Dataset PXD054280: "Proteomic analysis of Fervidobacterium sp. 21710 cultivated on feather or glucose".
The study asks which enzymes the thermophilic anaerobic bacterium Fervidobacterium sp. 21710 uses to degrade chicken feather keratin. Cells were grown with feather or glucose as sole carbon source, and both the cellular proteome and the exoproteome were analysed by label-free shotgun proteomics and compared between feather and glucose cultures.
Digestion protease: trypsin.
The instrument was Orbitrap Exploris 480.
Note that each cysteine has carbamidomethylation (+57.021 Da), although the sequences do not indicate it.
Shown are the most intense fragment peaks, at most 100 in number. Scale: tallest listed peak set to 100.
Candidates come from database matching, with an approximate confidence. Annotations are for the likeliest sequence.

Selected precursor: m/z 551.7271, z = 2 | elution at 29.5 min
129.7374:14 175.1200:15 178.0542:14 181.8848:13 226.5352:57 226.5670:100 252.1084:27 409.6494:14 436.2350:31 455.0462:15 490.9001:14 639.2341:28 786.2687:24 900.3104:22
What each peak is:
* 252.1084 = b2
* 639.2341 = b5
* 786.2687 = b6
* 900.3104 = b7
Peptide matches: {"NHEEEM[Oxidation]NAL": "99%"}
Modified residues: oxidation on M6
Molecular formula: C43H67N13O19S
Mass error: -0.0 ppm
Explained intensity: 26%
Cleavages seen: 4 of 8
Neutral mass: 1101.440 Da
Peptide ends: one end was not made by the enzyme
Residues whose order the peaks leave open: N1-H2, A8-L9